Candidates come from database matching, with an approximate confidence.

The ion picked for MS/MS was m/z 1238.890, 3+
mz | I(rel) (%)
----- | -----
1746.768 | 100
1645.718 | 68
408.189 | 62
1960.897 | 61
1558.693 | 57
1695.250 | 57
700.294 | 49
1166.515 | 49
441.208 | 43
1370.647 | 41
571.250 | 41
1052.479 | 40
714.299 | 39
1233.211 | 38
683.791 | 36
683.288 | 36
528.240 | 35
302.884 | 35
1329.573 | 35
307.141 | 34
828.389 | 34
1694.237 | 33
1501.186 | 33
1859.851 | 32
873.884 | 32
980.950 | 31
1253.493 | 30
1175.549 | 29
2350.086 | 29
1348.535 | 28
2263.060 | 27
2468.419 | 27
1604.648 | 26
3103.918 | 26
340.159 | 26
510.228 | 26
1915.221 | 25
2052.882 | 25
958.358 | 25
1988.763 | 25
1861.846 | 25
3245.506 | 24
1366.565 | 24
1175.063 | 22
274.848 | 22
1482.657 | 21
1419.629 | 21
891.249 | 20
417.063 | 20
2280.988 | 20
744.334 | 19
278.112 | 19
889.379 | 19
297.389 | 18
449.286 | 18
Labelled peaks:
  307.141 y2 +C(+57.02)K
  408.189 y3 +T
  571.250 y4 +Y
  700.294 y5 +E
  828.389 y6 +K
  1052.479 y8 +SH
  1166.515 y9 +N
  1329.573 y10 +Y
  1558.693 y12 +TQ
  1645.718 y13 +S
  1746.768 y14 +T
  873.884 y14^2
  1859.851 y15 +L
  1960.897 y16 +T
  980.950 y16^2
  1175.063 y20^2
  1694.237 y29^2
  441.208 b4
  528.240 b5 +S
  714.299 b7 +AD
  510.228 b5-H2O
  958.358 b9-NH3
  1348.535 b12-NH3
  1695.250 b30-H2O^2
  278.112 internal-YN
  340.159 internal-PQN
Match: TPQNSADC(+57.02)TYNLSSTLTLTSTQYNSHKEYTC(+57.02)K at M+1
Estimated confidence: very low
Also possible: TPQNSADC(+57.02)TYN(+0.98)LSSTLTLTSTQYNSHKEYTC(+57.02)K, very low
Deamidation and a 13C precursor both add about 1 Da.

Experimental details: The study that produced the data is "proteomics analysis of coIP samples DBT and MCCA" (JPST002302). The sample material stems from Mus musculus. Recorded for this sample: genotype: wild type; treatment: anti-DBT antibody pull-down. Proteins were cut into peptides with trypsin. For these measurements the instrument was Q Exactive and fragmentation was done by HCD.